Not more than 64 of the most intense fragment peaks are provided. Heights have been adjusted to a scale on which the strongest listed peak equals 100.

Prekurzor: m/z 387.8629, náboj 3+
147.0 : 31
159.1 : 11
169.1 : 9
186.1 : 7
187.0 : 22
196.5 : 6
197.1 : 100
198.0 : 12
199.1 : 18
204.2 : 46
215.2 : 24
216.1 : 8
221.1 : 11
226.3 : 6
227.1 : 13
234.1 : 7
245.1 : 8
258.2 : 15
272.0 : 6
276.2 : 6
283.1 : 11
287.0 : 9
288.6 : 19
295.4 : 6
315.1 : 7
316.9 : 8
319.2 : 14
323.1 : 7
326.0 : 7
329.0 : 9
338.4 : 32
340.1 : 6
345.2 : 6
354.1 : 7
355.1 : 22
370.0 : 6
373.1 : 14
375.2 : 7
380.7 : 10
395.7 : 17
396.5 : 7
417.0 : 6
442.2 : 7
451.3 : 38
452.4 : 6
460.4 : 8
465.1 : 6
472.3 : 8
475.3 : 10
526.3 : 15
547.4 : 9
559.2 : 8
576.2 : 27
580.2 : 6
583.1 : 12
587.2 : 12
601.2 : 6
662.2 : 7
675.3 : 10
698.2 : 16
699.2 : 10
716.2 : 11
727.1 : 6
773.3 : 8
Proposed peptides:
* EIEDVTRDGK	almost certain
Modifications: none
Precursor error: -0.4 ppm
Explained intensity: 34%
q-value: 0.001
From protein: Small ribosomal subunit protein uS3 (rpsC, D6GQ66)
Protein positions: 218-227
Species: Filifactor alocis
Measured neutral mass: 1160.567 Da
Stretches of unproven order: E1-I2
What each peak is: 147.0 -> y1; 186.1 -> y2-H2O; 204.2 -> y2; 215.2 -> a2; 288.6 -> y5^2; 319.2 -> y3; 338.4 -> y6^2; 354.1 -> b3-H2O; 395.7 -> y7^2; 451.3 -> y8-H2O^2; 460.4 -> y8^2; 475.3 -> y4; 576.2 -> y5; 675.3 -> y6

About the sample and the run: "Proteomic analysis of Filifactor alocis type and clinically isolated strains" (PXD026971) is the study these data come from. The sample material stems from Filifactor alocis. Sample conditions: material: cells; medium: fastidious anaerobe agar; time: 3 days; extract: tryptic digest (PreOmics iST). The digest was prepared with trypsin. Note that the data were acquired on Orbitrap Fusion with HCD fragmentation. Fragment m/z values are accurate only to about 0.5.